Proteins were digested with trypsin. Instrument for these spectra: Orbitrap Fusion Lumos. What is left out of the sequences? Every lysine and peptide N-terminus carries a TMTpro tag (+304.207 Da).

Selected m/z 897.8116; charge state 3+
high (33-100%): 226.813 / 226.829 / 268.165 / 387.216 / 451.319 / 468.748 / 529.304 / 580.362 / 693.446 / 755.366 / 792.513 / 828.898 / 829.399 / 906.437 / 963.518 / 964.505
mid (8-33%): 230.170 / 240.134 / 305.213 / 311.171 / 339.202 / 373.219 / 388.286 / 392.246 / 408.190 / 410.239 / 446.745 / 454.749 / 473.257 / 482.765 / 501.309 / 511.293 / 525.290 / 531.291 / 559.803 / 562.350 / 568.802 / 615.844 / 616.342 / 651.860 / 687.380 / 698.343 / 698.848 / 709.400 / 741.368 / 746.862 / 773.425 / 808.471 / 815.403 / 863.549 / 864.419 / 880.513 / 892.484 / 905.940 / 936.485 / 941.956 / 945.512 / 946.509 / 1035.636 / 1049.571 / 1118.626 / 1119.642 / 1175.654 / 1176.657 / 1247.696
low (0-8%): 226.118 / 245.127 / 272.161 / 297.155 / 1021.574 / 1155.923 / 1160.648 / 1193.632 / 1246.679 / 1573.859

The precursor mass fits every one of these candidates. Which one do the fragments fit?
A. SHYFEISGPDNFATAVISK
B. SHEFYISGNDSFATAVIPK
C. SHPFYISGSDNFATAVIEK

Option C. The b and y ions that match come to 3 for A, 3 for B and 20 for C.

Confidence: 0.99
Annotated peaks: internal-PF = 245.127 | internal-TAV = 272.161 | cleaved tag = 305.213 | b4 2+ = 387.216 | b1 = 392.246 | internal-PFY = 408.190 | y1 = 451.319 | b5 2+ = 468.748 | a2 = 501.309 | b2-H2O = 511.293 | b6 2+ = 525.290 | b2 = 529.304 | b7-H2O 2+ = 559.803 | y2-H2O = 562.350 | b7 2+ = 568.802 | y2 = 580.362 | y3 = 693.446 | b10 2+ = 698.343 | b10 2+ iso1 = 698.848 | b11 2+ = 755.366 | b4 = 773.425 | y4 = 792.513 | b12 2+ = 828.898 | b12 2+ iso1 = 829.399 | y5 = 863.549 | b13 2+ = 864.419 | b14-H2O 2+ = 905.940 | b14-NH3 2+ = 906.437 | b5 = 936.485 | b15-NH3 2+ = 941.956 | a6 = 1021.574 | y7 = 1035.636 | b6 = 1049.571 | b8 = 1193.632